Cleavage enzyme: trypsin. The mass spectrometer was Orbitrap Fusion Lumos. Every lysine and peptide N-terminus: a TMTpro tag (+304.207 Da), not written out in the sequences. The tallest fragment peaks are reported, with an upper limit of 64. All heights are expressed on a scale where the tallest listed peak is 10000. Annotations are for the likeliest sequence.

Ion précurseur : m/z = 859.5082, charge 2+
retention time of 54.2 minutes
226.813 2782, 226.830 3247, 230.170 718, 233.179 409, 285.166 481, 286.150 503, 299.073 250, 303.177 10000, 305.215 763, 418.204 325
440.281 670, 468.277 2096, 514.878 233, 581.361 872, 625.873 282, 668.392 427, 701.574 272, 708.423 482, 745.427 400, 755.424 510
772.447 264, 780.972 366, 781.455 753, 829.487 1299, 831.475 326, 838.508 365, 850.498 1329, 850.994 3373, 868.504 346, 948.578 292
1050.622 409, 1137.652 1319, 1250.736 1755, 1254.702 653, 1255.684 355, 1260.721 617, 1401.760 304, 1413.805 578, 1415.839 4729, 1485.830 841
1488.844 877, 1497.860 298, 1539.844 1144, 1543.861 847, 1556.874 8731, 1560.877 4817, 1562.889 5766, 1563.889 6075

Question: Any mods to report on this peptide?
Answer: The answer is no.

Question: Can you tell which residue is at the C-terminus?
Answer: R, arginine.

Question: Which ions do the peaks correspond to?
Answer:
303.177	y2 +QR
418.204	y3 +D
850.498	y4 +K
1050.622	y6 +SL
1137.652	y7 +S
1250.736	y8 +I
625.873	y8++
468.277	b1 +Y
581.361	b2 +I
668.392	b3 +S
755.424	b4 +S
868.504	b5 +L
1415.839	b7 +KD
708.423	b7++
772.447	b8++ +Q
285.166	y2-H2O
286.150	y2-NH3
440.281	a1
850.994	parent-NH3++
305.215	whole tag

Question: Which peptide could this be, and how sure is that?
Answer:
1. YISSLKDQR - 0.99

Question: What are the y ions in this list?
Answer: y2, y3, y4, y6, y7 and y8.

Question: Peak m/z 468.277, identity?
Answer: m/z 468.277 corresponds to b1, i.e. the first residue (Y), charge 1+.